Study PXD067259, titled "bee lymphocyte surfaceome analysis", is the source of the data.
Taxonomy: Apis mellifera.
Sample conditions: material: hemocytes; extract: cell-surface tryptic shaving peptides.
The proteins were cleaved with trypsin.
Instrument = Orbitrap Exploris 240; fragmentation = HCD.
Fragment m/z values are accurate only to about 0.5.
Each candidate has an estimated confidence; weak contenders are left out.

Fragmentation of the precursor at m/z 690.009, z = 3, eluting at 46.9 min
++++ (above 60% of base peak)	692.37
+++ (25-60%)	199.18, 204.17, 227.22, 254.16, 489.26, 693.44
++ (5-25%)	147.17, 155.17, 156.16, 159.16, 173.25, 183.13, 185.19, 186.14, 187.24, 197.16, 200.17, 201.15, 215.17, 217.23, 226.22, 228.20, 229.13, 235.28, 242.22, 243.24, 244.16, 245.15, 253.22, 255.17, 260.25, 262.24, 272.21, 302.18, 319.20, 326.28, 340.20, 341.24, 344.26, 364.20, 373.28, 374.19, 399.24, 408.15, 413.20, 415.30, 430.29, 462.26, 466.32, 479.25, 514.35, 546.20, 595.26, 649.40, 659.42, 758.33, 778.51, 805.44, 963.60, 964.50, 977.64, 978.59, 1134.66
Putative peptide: LTEAVDEYAISALPEFDGK - 0.99
Molecular formula: C93H142N20O33 | Explained intensity: 39% | Protein: Heat shock protein 83 (412150, A0A7M7R608) | Order not fixed by the main ion series: L1-T2, D6-E7, Y8-I10, S11-A12
Fragment assignments: 692.37 (y(6)), 693.44 (y(6) M+1), 204.17 (y(2)), 466.32 (y(4)), 302.18 (y(3)-NH3), 215.17 (b(2)), 187.24 (a(2)), 805.44 (y(7)), 963.60 (y(9)), 147.17 (y(1)), 319.20 (y(3)), 197.16 (b(2)-H2O), 415.30 (b(4)), 514.35 (b(5)), 344.26 (b(3)), 595.26 (y(5)), 758.33 (b(7)), 964.50 (y(9) M+1)